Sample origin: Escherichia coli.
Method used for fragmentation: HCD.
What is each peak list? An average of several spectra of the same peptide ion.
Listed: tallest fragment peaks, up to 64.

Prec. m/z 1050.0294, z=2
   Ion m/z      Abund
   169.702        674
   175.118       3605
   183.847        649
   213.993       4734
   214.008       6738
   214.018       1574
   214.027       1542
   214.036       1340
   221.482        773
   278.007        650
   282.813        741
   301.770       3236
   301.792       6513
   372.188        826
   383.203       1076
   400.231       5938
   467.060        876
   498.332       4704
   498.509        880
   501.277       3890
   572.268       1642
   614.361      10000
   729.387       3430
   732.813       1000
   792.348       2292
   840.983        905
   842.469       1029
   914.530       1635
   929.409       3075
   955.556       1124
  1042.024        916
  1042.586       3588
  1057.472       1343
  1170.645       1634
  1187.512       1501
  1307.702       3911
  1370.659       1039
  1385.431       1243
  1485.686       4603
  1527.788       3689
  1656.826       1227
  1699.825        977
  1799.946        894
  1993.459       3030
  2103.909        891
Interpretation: KGDAAEGYHQSLIDITPQR
Reliability: favoured
Other possibilities: KGDAAEGYHQSLIN(+0.98)ITPQR (outside chance)
Peak identities, assuming the first: y1 at 175.118, b4 at 372.188, y3-NH3 at 383.203, y3 at 400.231, y4 at 501.277, b6 at 572.268, y5 at 614.361, y6 at 729.387, b8 at 792.348, y7 at 842.469, b9 at 929.409, y8 at 955.556, y9 at 1042.586, b10 at 1057.472, y10 at 1170.645, y11 at 1307.702, b13 at 1370.659, b14 at 1485.686, y13 at 1527.788, y14 at 1656.826, b16 at 1699.825